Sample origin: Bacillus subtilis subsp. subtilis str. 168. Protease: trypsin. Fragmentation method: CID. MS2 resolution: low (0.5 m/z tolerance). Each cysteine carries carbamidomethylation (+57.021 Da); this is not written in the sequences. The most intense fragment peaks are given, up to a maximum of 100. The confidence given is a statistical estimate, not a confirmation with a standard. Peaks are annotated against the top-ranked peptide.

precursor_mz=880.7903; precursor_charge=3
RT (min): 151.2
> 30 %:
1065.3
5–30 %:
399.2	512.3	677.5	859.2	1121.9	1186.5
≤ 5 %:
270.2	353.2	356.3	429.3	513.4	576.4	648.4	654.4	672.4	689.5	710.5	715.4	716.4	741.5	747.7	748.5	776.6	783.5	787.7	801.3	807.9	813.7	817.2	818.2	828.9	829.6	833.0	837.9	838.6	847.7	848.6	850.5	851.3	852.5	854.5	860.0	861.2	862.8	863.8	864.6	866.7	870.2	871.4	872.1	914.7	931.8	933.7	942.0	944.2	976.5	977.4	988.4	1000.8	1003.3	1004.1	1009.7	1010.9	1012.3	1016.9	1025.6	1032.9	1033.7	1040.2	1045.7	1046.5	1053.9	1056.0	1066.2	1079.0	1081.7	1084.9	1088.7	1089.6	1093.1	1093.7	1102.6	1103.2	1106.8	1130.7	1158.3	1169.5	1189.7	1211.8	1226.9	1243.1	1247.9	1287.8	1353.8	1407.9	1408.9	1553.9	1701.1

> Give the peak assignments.
576.4: y5+, 689.5: y6+, 852.5: y7+, 1353.8: y12+, 677.5: y12++, 741.5: y13++, 914.7: y16++, 1016.9: y18++, 1065.3: y19++, 710.5: y19+++, 1121.9: y20++, 828.9: y22+++, 399.2: b3+, 512.3: b4+, 1106.8: b19++, 513.4: b4+ iso1

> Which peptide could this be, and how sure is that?
(carb)-LIEIPGFSCVKPEGAFYLFPNAK
How sure: fairly high, 85%
Other possibilities: other - very low, 15%

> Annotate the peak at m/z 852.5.
m/z 852.5 = y7+; the last 7 residues (YLFPNAK), charge 1+.

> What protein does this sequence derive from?
Aspartate aminotransferase (aspB, P53001), residues 307 to 329.

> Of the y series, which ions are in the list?
y5, y6, y7, y12, y13, y16, y18, y19, y20 and y22.

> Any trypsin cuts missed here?
No missed sites.